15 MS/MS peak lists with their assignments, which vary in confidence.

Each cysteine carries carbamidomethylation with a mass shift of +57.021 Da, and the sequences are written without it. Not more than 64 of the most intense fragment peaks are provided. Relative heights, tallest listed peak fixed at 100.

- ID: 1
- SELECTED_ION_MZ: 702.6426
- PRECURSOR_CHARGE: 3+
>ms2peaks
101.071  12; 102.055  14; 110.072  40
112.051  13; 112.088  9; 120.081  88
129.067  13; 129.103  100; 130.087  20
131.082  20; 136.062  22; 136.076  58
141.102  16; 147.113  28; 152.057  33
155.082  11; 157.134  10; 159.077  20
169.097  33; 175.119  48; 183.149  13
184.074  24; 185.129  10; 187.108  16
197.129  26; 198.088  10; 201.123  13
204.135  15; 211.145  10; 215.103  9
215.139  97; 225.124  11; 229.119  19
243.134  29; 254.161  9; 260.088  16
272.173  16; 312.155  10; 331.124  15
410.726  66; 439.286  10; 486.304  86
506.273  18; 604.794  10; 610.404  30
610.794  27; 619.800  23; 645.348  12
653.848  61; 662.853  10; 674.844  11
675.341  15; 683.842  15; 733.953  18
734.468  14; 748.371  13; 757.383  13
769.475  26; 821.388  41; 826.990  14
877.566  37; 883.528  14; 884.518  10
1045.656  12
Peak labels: 175.119 [y1]; 506.273 [y4]; 410.726 [y7^2+]; 159.077 [b2]; 331.124 [b4]; 645.348 [y5-17]; 619.800 [y11-98^2+]; 683.842 [y12-98^2+]; 757.383 [y13-98^2+]; 198.088 [b3-18]; 131.082 [a2]; 260.088 [internal SGD]; 112.088 [immonium R-17]; 120.081 [immonium F]; 136.076 [immonium Y]
Top candidate: ASGDYFKS(ph)SFDGTRPFSR isolated at M+1
Estimated probability: 45%
Also possible: ASGDYFKSS(ph)FDGTRPFSR isolated at M+1, probability 20%
The doubt is over which residue is modified.

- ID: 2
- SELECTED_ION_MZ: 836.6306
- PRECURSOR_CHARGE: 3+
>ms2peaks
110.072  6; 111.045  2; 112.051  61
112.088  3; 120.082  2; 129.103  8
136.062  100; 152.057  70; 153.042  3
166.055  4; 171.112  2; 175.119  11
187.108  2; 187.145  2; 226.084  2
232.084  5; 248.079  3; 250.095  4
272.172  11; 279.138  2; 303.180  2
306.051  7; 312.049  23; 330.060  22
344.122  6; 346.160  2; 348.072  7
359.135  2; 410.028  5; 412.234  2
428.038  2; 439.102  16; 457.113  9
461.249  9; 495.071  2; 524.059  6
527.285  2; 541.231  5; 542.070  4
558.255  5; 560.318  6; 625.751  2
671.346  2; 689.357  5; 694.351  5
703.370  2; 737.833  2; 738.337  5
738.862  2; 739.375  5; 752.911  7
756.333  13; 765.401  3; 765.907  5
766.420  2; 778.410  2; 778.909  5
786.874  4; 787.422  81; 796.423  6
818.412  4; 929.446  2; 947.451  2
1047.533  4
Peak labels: 175.119 [y1]; 303.180 [y3]; 461.249 [y5]; 560.318 [y6]; 689.357 [y7]; 818.412 [y8]; 947.451 [y9]; 671.346 [y7-18]; 929.446 [y9-18]; 112.088 [immonium R-17]
Top candidate: S(ph)GGSVRS(ph)MGS(ph)ENGDEEEVGTGAR
Estimated probability: 30%
Also possible: S(ph)GGS(ph)VRSMGS(ph)ENGDEEEVGTGAR, probability 20%; SGGS(ph)VRS(ph)MGS(ph)ENGDEEEVGTGAR, probability 20%; S(ph)GGS(ph)VRS(ph)MGSENGDEEEVGTGAR, probability 15%
The doubt is over which residue is modified.
Protein match: DUF1776-domain-containing protein (NCU08354, Q7SGR1) | Location: 479-501 | Species: Neurospora crassa

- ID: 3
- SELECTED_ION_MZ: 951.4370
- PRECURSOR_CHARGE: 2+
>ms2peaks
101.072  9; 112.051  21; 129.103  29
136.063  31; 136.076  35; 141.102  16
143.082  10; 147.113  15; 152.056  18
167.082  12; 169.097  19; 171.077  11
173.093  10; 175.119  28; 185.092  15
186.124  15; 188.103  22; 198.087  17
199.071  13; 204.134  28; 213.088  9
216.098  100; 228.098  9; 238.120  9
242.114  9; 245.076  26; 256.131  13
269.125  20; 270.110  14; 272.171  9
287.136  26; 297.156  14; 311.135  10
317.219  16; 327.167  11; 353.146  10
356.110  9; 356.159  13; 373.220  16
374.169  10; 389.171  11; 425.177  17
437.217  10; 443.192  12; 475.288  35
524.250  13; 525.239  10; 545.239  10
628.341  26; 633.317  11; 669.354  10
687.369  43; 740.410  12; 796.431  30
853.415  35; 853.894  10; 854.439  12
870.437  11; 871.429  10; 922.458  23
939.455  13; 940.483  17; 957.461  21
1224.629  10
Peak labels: 147.113 [y1]; 204.134 [y2]; 317.219 [y3]; 475.288 [y5]; 687.369 [y7]; 216.098 [b2]; 287.136 [b3]; 374.169 [b4]; 129.103 [y1-18]; 186.124 [y2-18]; 669.354 [y7-18]; 870.437 [y9-98]; 957.461 [y10-98]; 198.087 [b2-18]; 199.071 [b2-17]; 269.125 [b3-18]; 270.110 [b3-17]; 356.159 [b4-18]; 443.192 [b5-18]; 188.103 [a2]
Top candidate: NTASSVATLSS(ph)NPDGTLGK isolated at M+2
Estimated probability: 60%
Also possible: NTASSVATLS(ph)SNPDGTLGK isolated at M+2, probability 30%
The doubt is over which residue is modified.
Protein match: GTPase-activating protein GYP5 (NCU08499, Q7RUP0) | Location: 292-310 | Species: Neurospora crassa

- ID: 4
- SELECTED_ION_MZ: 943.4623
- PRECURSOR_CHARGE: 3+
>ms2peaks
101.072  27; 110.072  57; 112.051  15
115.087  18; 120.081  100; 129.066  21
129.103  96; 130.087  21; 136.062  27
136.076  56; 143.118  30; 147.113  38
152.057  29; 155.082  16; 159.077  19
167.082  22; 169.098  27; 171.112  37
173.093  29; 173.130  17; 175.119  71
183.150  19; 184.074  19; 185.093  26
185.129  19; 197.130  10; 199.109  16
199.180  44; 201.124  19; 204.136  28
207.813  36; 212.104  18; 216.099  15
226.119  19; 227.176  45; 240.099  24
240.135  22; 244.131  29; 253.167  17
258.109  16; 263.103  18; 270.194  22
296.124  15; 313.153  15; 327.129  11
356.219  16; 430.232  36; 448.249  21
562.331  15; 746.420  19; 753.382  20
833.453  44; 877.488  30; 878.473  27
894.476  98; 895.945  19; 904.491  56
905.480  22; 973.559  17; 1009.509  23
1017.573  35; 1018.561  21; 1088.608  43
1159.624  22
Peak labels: 175.119 [y1]; 448.249 [y4]; 746.420 [y7]; 833.453 [y8]; 904.491 [y9]; 1017.573 [y10]; 1088.608 [y11]; 270.194 [b2]; 253.167 [b2-17]; 1009.509 [b10-98]
Top candidate: IRPS(ph)EATNSASEGTSAVAIASNALSSVR isolated at M+2
Estimated probability: 35%
Also possible: IRPSEAT(ph)NSASEGTSAVAIASNALSSVR isolated at M+2, probability 25%; IRPSEATNS(ph)ASEGTSAVAIASNALSSVR isolated at M+2, probability 20%
The doubt is over which residue is modified.
Protein match: Uncharacterized protein (NCU00068, U9W307) | Location: 748-775 | Species: Neurospora crassa

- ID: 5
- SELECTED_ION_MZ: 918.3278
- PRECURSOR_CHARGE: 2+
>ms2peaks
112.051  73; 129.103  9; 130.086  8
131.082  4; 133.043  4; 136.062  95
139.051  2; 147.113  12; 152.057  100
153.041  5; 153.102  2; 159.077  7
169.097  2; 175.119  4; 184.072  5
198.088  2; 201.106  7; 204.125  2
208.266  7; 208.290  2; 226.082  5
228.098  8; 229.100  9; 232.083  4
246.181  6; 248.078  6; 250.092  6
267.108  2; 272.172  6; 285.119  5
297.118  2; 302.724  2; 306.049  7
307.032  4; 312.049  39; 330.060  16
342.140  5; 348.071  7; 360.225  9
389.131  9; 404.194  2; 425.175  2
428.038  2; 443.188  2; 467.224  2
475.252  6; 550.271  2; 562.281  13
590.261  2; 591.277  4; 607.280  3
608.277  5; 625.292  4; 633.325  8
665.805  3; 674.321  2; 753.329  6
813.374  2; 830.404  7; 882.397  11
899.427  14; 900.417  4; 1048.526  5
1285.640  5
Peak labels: 147.113 [y1]; 246.181 [y2]; 360.225 [y3]; 475.252 [y4]; 562.281 [y5]; 633.325 [y6]; 159.077 [b2]; 129.103 [y1-18]; 130.086 [y1-17]; 830.404 [y8-98]; 228.098 [b3-98]; 342.140 [b4-98]; 443.188 [b5-98]; 131.082 [a2]
Top candidate: SAS(ph)NTS(ph)LSS(ph)QASDNVK
Estimated probability: 35%
Also possible: SASNT(ph)S(ph)LSS(ph)QASDNVK, probability 15%; SASNTS(ph)LS(ph)S(ph)QASDNVK, probability 10%; SAS(ph)NTSLS(ph)S(ph)QASDNVK, probability 10%
The doubt is over which residue is modified.

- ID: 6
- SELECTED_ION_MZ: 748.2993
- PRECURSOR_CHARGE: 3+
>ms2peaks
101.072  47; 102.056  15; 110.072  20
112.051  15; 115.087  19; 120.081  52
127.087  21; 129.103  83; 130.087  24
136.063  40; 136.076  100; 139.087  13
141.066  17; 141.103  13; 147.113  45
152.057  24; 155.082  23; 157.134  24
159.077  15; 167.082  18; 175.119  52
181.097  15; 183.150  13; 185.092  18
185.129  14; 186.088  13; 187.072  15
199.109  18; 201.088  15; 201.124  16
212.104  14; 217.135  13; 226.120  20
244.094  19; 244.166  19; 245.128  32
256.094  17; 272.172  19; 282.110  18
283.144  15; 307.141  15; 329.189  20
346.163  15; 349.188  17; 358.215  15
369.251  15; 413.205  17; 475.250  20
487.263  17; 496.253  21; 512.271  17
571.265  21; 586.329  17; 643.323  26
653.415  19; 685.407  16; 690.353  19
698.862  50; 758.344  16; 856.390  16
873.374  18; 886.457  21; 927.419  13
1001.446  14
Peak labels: 175.119 [y1]; 349.188 [y3]; 496.253 [y4]; 643.323 [y5]; 758.344 [y6]; 873.374 [y7]; 1001.446 [y8]; 155.082 [b2]; 245.128 [y2-17]; 127.087 [a2]; 101.072 [immonium Q]; 120.081 [immonium F]
Top candidate: GPST(ph)PLS(ph)QQGQQDDFFSSR isolated at M+1
Estimated probability: 40%
Also possible: GPS(ph)T(ph)PLSQQGQQDDFFSSR isolated at M+1, probability 25%; GPS(ph)TPLS(ph)QQGQQDDFFSSR isolated at M+1, probability 20%
The doubt is over which residue is modified.
Protein match: NOT2/NOT3/NOT5 C-terminal domain-containing protein (NCU11372, V5IQ17) | Location: 128-146 | Species: Neurospora crassa

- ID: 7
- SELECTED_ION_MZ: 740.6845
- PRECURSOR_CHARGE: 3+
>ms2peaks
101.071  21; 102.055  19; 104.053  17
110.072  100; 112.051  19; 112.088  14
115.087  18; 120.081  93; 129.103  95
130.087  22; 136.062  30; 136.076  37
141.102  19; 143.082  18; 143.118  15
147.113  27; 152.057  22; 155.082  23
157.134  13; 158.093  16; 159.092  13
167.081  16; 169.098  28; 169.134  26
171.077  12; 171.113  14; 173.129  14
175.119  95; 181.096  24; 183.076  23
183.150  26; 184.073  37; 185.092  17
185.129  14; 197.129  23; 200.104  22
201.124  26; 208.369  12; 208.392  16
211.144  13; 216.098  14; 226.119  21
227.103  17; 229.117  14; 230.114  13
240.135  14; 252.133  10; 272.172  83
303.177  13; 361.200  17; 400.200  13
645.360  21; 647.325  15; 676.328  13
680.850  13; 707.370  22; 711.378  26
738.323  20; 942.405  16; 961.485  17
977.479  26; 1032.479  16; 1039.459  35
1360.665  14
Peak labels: nothing assigned
Top candidate: no peptide assigned

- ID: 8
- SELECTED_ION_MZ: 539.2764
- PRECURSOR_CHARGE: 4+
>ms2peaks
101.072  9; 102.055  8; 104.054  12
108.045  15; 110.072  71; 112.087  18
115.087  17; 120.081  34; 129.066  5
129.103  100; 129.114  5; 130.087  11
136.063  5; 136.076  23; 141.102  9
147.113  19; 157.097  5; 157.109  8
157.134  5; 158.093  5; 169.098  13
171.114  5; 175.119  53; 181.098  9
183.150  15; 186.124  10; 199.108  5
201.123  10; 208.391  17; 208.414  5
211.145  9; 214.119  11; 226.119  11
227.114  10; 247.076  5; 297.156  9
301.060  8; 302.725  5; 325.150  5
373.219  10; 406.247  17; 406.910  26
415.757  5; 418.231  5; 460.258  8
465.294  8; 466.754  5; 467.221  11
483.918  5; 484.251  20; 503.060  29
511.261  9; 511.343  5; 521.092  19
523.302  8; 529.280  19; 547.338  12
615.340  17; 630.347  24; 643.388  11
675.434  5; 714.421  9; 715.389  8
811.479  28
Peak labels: 175.119 [y1]; 373.219 [y3]; 460.258 [y4]; 415.757 [b7^2+]; 465.294 [b8^2+]; 615.340 [b11^2+]; 157.109 [y1-18]; 158.093 [y1-17]; 529.280 [y5-98]; 675.434 [b6-18]; 129.114 [a1]; 102.055 [immonium E]; 110.072 [immonium H]; 112.087 [immonium R-17]
Top candidate: RKTPPIHVNGEPTVS(ph)SPTR isolated at M+1
Estimated probability: 35%
Also possible: RKTPPIHVNGEPTVSS(ph)PTR isolated at M+1, probability 20%
The doubt is over which residue is modified.

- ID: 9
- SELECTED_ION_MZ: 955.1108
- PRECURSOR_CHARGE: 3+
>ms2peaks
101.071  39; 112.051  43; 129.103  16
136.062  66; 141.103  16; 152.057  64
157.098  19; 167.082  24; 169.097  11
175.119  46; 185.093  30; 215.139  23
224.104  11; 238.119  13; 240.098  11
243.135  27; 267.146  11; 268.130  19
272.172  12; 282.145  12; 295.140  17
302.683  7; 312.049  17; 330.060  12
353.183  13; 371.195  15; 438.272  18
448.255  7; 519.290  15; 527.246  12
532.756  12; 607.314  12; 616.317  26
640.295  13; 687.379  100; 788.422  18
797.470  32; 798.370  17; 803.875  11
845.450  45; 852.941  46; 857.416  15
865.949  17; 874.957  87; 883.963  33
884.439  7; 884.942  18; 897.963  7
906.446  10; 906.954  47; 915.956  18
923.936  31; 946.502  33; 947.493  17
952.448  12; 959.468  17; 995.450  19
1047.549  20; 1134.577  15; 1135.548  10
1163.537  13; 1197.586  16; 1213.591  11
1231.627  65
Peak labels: 175.119 [y1]; 448.255 [y4]; 519.290 [y5]; 687.379 [y7]; 788.422 [y8]; 845.450 [y9]; 946.502 [y10]; 1047.549 [y11]; 1134.577 [y12]; 1231.627 [y13]; 616.317 [y13^2+]; 243.135 [b2]; 371.195 [b3]; 607.314 [y13-18^2+]; 803.875 [y17-17^2+]; 1197.586 [y27-98^2+]; 353.183 [b3-18]; 215.139 [a2]; 282.145 [internal PPS]; 101.071 [immonium Q]
Top candidate: IEQPPSATGESAAGS(ph)PAPSTTGTPAASSVR isolated at M+1
Estimated probability: 60%
Also possible: IEQPPSAT(ph)GESAAGSPAPSTTGTPAASSVR isolated at M+1, probability 15%; IEQPPSATGES(ph)AAGSPAPSTTGTPAASSVR isolated at M+1, probability 10%
The doubt is over which residue is modified.
Protein match: Vps72/YL1 C-terminal domain-containing protein (NCU06453, Q7RYW5) | Location: 165-194 | Species: Neurospora crassa

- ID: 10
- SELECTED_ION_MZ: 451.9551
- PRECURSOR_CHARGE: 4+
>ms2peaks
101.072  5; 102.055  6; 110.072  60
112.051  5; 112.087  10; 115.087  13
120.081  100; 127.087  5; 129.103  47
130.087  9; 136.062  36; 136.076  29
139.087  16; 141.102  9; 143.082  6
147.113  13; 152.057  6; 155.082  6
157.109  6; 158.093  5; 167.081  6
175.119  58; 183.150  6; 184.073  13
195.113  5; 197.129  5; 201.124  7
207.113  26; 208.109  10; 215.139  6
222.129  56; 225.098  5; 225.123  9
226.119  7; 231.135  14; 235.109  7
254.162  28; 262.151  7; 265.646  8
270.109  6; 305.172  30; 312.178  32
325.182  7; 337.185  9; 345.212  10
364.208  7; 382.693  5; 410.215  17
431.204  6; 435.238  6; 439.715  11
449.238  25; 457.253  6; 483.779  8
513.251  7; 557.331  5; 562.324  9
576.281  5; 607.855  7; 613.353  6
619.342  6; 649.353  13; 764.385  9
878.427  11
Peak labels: 175.119 [y1]; 312.178 [y2]; 449.238 [y3]; 225.123 [y3^2+]; 562.324 [y4]; 649.353 [y5]; 325.182 [y5^2+]; 764.385 [y6]; 382.693 [y6^2+]; 878.427 [y7]; 439.715 [y7^2+]; 513.251 [y8^2+]; 254.162 [b2]; 157.109 [y1-18]; 158.093 [y1-17]; 431.204 [y7-17^2+]; 410.215 [b4-98]; 201.124 [internal SL]; 207.113 [internal SF-28]; 235.109 [internal SF]; 110.072 [immonium H]; 112.087 [immonium R-17]; 120.081 [immonium F]
Top candidate: RPSS(ph)PSSFNDSLHHR isolated at M+1
Estimated probability: 65%
Also possible: RPS(ph)SPSSFNDSLHHR isolated at M+1, probability 20%; RPSSPSS(ph)FNDSLHHR isolated at M+1, probability 5%; RPSSPS(ph)SFNDSLHHR isolated at M+1, probability 5%
The doubt is over which residue is modified.
Protein match: Myb-like DNA-binding protein myb-1 (rca-1, O13493) | Location: 156-170 | Species: Neurospora crassa

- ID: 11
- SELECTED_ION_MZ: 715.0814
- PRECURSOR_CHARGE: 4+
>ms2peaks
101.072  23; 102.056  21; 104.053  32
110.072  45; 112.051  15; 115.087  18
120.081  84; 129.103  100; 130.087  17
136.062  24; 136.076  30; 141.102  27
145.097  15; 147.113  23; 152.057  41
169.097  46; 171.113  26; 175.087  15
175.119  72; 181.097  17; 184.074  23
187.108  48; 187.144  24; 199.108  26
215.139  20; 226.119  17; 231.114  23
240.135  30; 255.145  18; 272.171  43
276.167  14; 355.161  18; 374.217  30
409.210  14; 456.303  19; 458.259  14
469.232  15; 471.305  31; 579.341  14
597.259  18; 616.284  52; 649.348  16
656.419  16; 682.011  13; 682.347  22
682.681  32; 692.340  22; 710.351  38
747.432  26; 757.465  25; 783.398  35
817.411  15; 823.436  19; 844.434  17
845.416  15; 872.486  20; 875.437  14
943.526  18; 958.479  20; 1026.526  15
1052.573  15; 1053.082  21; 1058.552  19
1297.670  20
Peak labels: 175.119 [y1]; 471.305 [y4]; 469.232 [y8^2+]; 597.259 [b6]; 710.351 [b7]; 823.436 [b8]; 175.087 [b4-18^2+]; 692.340 [b7-18]; 145.097 [a2]; 101.072 [immonium Q]; 102.056 [immonium E]; 104.053 [immonium M]; 110.072 [immonium H]
Top candidate: TAGHETLIAGMQDKPSTT(ph)PTTS(ph)PAKR isolated at M+1
Estimated probability: 20%
Also possible: TAGHETLIAGMQDKPS(ph)TTPTTS(ph)PAKR isolated at M+1, probability 10%; TAGHETLIAGMQDKPST(ph)TPTTS(ph)PAKR isolated at M+1, probability 10%
The doubt is over which residue is modified.

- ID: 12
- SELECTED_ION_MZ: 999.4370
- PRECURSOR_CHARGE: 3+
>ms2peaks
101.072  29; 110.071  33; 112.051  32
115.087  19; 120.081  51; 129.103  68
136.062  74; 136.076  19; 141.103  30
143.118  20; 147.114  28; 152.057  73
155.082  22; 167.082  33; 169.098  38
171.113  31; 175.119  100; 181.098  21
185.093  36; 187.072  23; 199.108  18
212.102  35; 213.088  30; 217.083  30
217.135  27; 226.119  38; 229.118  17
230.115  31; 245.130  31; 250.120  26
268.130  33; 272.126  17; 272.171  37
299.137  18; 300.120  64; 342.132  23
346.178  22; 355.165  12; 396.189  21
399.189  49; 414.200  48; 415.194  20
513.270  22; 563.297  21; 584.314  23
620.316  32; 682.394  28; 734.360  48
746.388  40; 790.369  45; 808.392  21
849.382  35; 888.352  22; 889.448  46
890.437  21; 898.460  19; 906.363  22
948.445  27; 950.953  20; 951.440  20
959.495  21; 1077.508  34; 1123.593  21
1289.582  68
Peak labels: 175.119 [y1]; 563.297 [y5]; 620.316 [y6]; 734.360 [y7]; 849.382 [y8]; 948.445 [y9]; 1077.508 [y10]; 1289.582 [y12]; 212.102 [b2]; 299.137 [b3]; 906.363 [b8]; 808.392 [b8-98]; 888.352 [b8-18]; 342.132 [internal PDE]; 414.200 [internal PSTQ]; 513.270 [internal PSTQV]; 101.072 [immonium Q]; 120.081 [immonium F]
Top candidate: NPSS(ph)PETIPSTQVADTPDEVDNGPSGFR isolated at M+2
Estimated probability: 80%
Also possible: NPS(ph)SPETIPSTQVADTPDEVDNGPSGFR isolated at M+2, probability 5%
The doubt is over which residue is modified.
Protein match: FAD-dependent oxidoreductase-like enzyme (NCU05559, Q7S704) | Location: 44-71 | Species: Neurospora crassa

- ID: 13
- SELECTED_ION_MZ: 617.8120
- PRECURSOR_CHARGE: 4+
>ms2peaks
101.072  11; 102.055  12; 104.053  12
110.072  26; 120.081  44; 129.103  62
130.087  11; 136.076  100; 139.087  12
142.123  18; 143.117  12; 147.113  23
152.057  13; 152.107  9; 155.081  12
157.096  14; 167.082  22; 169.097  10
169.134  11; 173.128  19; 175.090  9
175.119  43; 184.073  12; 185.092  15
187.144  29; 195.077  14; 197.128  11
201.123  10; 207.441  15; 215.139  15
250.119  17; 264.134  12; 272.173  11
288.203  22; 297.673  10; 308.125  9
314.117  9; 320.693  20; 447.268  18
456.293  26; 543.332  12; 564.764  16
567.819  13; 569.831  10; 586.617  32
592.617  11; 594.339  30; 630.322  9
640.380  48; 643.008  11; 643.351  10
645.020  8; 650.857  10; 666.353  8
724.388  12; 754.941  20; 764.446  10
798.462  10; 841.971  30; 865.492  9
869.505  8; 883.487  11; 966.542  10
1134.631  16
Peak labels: 175.119 [y1]; 456.293 [y4]; 543.332 [y5]; 640.380 [y6]; 320.693 [y6^2+]; 754.941 [y14^2+]; 798.462 [y15^2+]; 841.971 [y16^2+]; 643.008 [y18^3+]; 215.139 [b2]; 197.128 [b2-18]; 187.144 [a2]; 104.053 [immonium M]; 136.076 [immonium Y]
Top candidate: LTGTS(ph)PM(ox)SSPIRPGYGKPSPLAR isolated at M+2
Estimated probability: 75%
Also possible: LTGT(ph)SPM(ox)SSPIRPGYGKPSPLAR isolated at M+2, probability 10%
The doubt is over which residue is modified.
Protein match: Glucan synthesis regulatory protein (cot-2, P38678) | Location: 418-440 | Species: Neurospora crassa

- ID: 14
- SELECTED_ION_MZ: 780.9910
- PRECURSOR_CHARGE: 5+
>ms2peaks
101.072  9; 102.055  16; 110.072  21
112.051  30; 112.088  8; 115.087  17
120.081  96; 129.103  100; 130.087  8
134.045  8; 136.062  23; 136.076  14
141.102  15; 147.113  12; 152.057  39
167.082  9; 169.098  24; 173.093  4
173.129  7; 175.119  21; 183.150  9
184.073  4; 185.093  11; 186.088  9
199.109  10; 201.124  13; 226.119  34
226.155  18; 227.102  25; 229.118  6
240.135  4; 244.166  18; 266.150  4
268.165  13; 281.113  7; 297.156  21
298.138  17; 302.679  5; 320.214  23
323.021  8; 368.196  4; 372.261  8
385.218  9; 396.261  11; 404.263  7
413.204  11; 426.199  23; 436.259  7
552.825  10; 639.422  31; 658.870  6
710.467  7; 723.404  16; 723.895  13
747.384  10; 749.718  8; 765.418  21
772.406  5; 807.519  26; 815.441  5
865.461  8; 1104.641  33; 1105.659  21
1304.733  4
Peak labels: 147.113 [y1]; 244.166 [y2]; 372.261 [y3]; 639.422 [y6]; 320.214 [y6^2+]; 710.467 [y7]; 807.519 [y8]; 404.263 [y8^2+]; 1104.641 [y11]; 552.825 [y11^2+]; 1304.733 [y13]; 765.418 [y15^2+]; 385.218 [b4]; 129.103 [y1-18]; 130.087 [y1-17]; 226.155 [y2-18]; 226.119 [b2-17]; 297.156 [b3-17]; 368.196 [b4-17]; 658.870 [b13-98^2+]; 723.404 [b14-98^2+]; 815.441 [b16-98^2+]; 240.135 [internal AAP]; 266.150 [internal PAP]; 268.165 [internal PAV]; 298.138 [internal AEP]; 396.261 [internal PAVK]; 413.204 [internal EPSV]; 426.199 [internal PQAE]; 436.259 [internal PAPAV]; 101.072 [immonium Q]; 102.055 [immonium E]
Top candidate: KNAAPKPS(ph)KEPSVEPSVEANNDPQAEPEAPAPAVKPK isolated at M+2
Estimated probability: 45%
Also possible: KNAAPKPSKEPS(ph)VEPSVEANNDPQAEPEAPAPAVKPK isolated at M+2, probability 35%
The doubt is over which residue is modified.
Protein match: Structural maintenance of chromosomes protein 4 (NCU09063, Q7S1T6) | Location: 99-135 | Species: Neurospora crassa

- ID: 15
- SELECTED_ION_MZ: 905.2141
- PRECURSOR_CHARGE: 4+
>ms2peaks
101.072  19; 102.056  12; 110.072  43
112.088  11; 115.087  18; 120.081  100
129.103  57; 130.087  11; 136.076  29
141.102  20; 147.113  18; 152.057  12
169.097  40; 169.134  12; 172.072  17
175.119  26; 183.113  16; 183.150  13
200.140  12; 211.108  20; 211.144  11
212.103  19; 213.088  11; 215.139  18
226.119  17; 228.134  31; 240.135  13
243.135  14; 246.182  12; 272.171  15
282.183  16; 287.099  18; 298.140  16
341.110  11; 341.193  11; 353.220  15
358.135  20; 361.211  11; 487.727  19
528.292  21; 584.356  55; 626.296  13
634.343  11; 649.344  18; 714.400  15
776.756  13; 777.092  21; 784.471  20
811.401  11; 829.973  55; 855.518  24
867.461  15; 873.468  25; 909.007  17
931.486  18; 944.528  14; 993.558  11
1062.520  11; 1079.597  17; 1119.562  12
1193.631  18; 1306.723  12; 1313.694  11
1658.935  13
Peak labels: 147.113 [y1]; 584.356 [y5]; 784.471 [y7]; 855.518 [y8]; 1079.597 [y10]; 1193.631 [y11]; 1306.723 [y12]; 1658.935 [y16]; 829.973 [y16^2+]; 909.007 [y18^2+]; 944.528 [y19^2+]; 228.134 [b2]; 811.401 [b8]; 129.103 [y1-18]; 130.087 [y1-17]; 211.108 [b2-17]; 1119.562 [b11-98]; 200.140 [a2]; 240.135 [internal APA]; 282.183 [internal PAL]; 287.099 [internal NGD]; 298.140 [internal PAE]; 341.193 [internal PSR]; 353.220 [internal APAL]; 358.135 [internal NGDA]; 101.072 [immonium Q]; 102.056 [immonium E]; 110.072 [immonium H]; 112.088 [immonium R-17]
Top candidate: INGDAPSRPQT(ph)PAETLASAPALALNSHASLPSRPK isolated at M+2
Estimated probability: 80%
Also possible: INGDAPS(ph)RPQTPAETLASAPALALNSHASLPSRPK isolated at M+2, probability 5%
The doubt is over which residue is modified.
Protein match: SCD domain-containing protein (NCU01247, Q7RVT5) | Location: 111-145 | Species: Neurospora crassa

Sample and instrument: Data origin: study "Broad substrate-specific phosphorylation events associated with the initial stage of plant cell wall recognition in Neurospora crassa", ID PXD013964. The sample material stems from Neurospora crassa. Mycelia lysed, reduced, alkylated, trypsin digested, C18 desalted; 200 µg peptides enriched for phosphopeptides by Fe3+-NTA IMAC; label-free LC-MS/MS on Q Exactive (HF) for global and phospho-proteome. The peptides result from digestion with trypsin.